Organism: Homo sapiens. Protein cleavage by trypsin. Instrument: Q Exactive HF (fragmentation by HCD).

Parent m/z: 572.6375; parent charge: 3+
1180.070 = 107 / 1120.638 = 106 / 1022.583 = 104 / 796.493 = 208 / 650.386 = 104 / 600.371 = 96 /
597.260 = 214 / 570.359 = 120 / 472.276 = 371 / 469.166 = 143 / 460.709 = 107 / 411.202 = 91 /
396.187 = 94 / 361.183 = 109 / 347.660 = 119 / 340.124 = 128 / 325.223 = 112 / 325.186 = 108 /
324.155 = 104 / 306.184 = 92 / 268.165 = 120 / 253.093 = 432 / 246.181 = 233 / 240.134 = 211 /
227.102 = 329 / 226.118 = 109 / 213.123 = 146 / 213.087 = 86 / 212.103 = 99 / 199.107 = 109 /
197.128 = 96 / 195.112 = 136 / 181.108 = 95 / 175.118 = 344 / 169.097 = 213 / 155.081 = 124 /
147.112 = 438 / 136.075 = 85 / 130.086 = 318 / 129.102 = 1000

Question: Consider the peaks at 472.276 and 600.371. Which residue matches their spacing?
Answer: With a residue mass of 128.095, lysine (K) matches the gap of 128.095.

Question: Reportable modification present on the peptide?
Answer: Yes - deamidation on N2.

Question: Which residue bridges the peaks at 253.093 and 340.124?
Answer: The distance between the peaks is 87.031, which fits the residue mass of serine (S), 87.032.

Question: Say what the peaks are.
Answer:
129.10,y1-H2O
130.09,y1-NH3
147.11,y1
195.11,internal PP
197.13,internal PV
199.11,internal PE-CO
227.10,internal PE
246.18,y2
253.09,b2
324.16,internal PPE
325.22,internal PVK
340.12,b3
347.66,b6^2
396.19,b7^2
460.71,b8^2
469.17,b4
472.28,y4
597.26,b5
600.37,y5
650.39,internal PVKPEV
796.49,y7
1022.58,y9

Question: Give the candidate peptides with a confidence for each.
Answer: HN(+0.98)SEKPPEPVKPEVK 0.98

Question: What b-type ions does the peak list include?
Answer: b2, b3, b4, b5, b6, b7 and b8.

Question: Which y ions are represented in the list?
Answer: y1, y2, y4, y5, y7 and y9.

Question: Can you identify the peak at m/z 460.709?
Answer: The ion observed at m/z 460.709 is b8^2. It represents the first 8 residues (HNSEKPPE), charge 2+.